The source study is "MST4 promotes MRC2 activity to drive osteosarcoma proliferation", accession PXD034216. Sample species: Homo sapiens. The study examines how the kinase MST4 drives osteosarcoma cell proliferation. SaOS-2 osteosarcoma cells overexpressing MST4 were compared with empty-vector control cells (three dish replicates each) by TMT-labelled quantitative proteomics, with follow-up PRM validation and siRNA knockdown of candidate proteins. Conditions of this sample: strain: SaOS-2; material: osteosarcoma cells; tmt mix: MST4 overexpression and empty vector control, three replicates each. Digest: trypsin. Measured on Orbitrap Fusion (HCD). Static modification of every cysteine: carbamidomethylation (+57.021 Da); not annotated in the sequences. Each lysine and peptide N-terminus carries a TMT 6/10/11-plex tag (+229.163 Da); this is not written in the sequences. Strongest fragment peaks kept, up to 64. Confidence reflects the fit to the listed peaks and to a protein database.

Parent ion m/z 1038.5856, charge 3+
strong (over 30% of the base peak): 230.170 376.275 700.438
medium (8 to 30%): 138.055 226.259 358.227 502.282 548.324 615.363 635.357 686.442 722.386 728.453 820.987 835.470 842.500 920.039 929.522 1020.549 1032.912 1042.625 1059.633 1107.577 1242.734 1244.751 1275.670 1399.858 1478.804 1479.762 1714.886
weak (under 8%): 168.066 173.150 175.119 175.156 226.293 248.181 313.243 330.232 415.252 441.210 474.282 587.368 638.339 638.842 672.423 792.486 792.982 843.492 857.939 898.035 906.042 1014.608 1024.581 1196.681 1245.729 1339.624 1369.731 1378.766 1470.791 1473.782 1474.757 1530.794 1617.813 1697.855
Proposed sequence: QGSLINSLKPSGPTPASGQLSSGDK (confident, 99%)
PTMs: only the fixed ones
Molecular formula: C126[13C]12H232N33[15N]3O44
Monoisotopic mass: 3112.7337 Da
Mass error: +0.4 ppm
Share of listed intensity explained: 77%
Bond coverage: 20 of 24
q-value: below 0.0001
Organism: Homo sapiens
Ion assignments:
mz,ion
376.275,y1
548.324,y3
635.357,y4
722.386,y5
835.470,y6
1020.549,y8
1107.577,y9
1275.670,y11
638.339,y11²⁺
1473.782,y13
1530.794,y14
1617.813,y15
1714.886,y16
857.939,y16²⁺
1378.766,y24²⁺
358.227,b1
415.252,b2
502.282,b3
615.363,b4
728.453,b5
842.500,b6
929.522,b7
1042.625,b8
1399.858,b9
700.438,b9²⁺
792.486,b11²⁺
820.987,b12²⁺
920.039,b14²⁺
1196.681,b20²⁺
1369.731,b24²⁺
1697.855,y16-NH3
1024.581,b8-H2O
330.232,a1
474.282,a3
587.368,a4
1014.608,a8
1032.912,precursor-NH3³⁺
441.210,internal PASGQ
672.423,internal NSLK
230.170,intact tag
638.842,y11²⁺ M+1
792.982,b11²⁺ M+1